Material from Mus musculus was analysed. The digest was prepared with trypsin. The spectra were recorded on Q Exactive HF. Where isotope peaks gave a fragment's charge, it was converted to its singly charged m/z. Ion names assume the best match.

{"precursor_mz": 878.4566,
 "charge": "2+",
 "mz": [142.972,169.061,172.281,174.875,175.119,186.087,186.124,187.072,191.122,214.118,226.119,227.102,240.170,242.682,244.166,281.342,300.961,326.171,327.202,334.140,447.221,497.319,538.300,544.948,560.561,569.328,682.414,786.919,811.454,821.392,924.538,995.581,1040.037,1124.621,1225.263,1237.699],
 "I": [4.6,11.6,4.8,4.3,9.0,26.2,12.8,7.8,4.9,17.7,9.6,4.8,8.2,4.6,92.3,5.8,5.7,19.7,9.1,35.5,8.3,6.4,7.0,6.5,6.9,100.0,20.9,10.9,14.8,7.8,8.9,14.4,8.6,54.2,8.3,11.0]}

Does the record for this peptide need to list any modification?
The answer is no.

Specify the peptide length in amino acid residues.
A total of 16 residues.

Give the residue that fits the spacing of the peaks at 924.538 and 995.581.
The distance between the peaks is 71.043, which fits the residue mass of alanine (A), 71.037.

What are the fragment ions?
569.328 [y5], 244.166 [y2], 1124.621 [y10], 334.140 [int. FGE], 186.087 [b2], 682.414 [y6], 326.171 [int. PID], 811.454 [y7], 995.581 [y9], 169.061 [b2-NH3], 1237.699 [y11], 924.538 [y8], 447.221 [int. FGEI], 187.072 [int. GE]

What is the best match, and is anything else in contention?
GQFGEIEAIELPIDPK [highly likely]

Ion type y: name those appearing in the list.
y2, y5, y6, y7, y8, y9, y10 and y11.